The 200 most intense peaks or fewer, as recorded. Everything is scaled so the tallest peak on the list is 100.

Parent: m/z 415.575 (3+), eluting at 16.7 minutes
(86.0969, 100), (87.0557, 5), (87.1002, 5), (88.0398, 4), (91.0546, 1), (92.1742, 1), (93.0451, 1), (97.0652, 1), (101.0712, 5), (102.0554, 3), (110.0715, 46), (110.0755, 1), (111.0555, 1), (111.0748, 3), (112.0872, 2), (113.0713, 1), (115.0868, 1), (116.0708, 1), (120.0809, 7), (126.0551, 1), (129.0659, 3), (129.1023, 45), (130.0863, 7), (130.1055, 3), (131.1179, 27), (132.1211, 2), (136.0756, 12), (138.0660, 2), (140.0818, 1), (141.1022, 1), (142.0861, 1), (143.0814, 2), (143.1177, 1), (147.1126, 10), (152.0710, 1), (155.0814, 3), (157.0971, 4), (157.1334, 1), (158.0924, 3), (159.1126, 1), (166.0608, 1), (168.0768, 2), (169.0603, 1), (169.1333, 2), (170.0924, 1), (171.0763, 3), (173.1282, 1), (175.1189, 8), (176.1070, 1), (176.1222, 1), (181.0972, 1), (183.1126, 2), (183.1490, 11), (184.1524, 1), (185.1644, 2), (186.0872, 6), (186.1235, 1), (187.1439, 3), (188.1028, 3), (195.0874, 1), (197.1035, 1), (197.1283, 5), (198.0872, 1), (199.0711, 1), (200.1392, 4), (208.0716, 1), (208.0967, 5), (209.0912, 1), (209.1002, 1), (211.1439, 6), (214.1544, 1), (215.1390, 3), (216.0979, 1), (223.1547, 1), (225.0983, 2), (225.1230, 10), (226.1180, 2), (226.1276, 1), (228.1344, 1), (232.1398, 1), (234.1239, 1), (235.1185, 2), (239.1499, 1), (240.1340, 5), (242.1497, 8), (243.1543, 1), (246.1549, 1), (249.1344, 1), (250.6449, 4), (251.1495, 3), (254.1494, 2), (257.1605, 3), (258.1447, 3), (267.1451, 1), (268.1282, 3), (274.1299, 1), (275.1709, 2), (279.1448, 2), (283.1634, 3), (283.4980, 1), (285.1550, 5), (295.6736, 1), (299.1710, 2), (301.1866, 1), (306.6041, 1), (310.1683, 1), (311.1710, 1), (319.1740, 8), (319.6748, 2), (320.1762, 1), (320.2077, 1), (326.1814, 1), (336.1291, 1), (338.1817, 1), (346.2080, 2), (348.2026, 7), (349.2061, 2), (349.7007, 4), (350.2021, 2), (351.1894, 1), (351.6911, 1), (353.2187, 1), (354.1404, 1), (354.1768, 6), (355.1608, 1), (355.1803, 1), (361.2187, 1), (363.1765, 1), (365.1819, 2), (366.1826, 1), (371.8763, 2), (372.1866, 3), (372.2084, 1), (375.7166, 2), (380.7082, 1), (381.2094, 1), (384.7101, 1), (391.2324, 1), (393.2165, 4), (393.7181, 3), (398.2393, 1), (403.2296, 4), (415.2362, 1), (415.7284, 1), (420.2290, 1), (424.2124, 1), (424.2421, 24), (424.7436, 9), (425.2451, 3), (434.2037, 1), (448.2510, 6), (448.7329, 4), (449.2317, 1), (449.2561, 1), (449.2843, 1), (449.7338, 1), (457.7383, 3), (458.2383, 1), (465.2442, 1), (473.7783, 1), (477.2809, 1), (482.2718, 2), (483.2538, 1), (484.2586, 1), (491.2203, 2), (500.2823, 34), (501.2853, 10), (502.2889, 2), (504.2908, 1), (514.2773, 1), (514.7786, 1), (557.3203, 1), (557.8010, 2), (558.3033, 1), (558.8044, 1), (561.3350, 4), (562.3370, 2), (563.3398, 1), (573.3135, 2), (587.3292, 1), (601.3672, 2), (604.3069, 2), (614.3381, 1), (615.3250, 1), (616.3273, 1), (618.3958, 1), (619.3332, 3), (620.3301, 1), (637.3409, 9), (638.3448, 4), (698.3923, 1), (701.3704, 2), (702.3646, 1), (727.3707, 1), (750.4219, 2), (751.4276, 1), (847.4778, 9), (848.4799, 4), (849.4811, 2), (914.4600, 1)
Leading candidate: LQGVPLHPGAQK 0.99
Theoretical neutral mass: 1243.7037 Da; Backbone bonds with an ion: 10 of 11; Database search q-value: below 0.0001; Protein: Immunogenic protein (VSAL_I1229, B6EJP9); Position in protein: 292-303; Observed mass: 1243.703 Da; Order not shown by the fragments: L1-Q2
Peak identities: 86.0969 Imm-L/I, 87.1002 Imm-L/I isotope, 101.0712 Imm-Q, 110.0715 Imm-H, 111.0748 Imm-H isotope, 129.0659 internal-GA, 129.1023 y1-H2O, 130.0863 y1-NH3, 130.1055 y1-H2O isotope, 147.1126 y1, 155.0814 internal-PG, 157.0971 internal-GV, 158.0924 internal-QG-CO, 169.1333 internal-VP-CO, 183.1490 internal-PL-CO, 184.1524 internal-PL-CO isotope, 186.0872 internal-QG, 197.1283 internal-VP, 211.1439 internal-PL, 214.1544 a2, 223.1547 internal-LH-CO, 225.1230 b2-NH3, 226.1180 internal-PGA, 226.1276 b2-NH3 isotope, 235.1185 internal-HP, 242.1497 b2, 243.1543 b2 isotope, 250.6449 y5++, 251.1495 internal-LH, 254.1494 internal-GVP, 257.1605 y2-H2O, 258.1447 y2-NH3, 275.1709 y2, 285.1550 internal-QGV, 299.1710 b3, 319.1740 y6++, 319.6748 y6++ isotope, 320.1762 y6++ 2nd isotope, 346.2080 y3, 348.2026 internal-PLH, 349.2061 internal-PLH isotope, 354.1768 internal-PGAQ, 355.1803 internal-PGAQ isotope, 363.1765 internal-HPGA, 375.7166 y7++, 398.2393 b4, 403.2296 y4, 424.2421 y8++, 424.7436 y8++ isotope, 425.2451 y8++ 2nd isotope, 473.7783 y9++, 477.2809 b5-H2O, 483.2538 y5-NH3, 500.2823 y5, 501.2853 y5 isotope, 502.2889 y5 2nd isotope, 557.8010 y11-NH3++, 558.3033 y11-NH3++ isotope, 558.8044 y11-NH3++ 2nd isotope, 573.3135 internal-PLHPGA, 637.3409 y6, 638.3448 y6 isotope, 750.4219 y7, 751.4276 y7 isotope, 847.4778 y8, 848.4799 y8 isotope, 849.4811 y8 2nd isotope

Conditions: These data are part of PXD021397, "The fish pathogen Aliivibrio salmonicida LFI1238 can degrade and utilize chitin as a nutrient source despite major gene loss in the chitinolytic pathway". Sample source (organism): Aliivibrio salmonicida LFI1238. Conditions of this sample: strain: LFI1238; medium: minimal medium with 1% beta-chitin as sole carbon source; time: mid-exponential phase. Peptides were generated by digestion with trypsin. Instrument and fragmentation method: Q Exactive, HCD.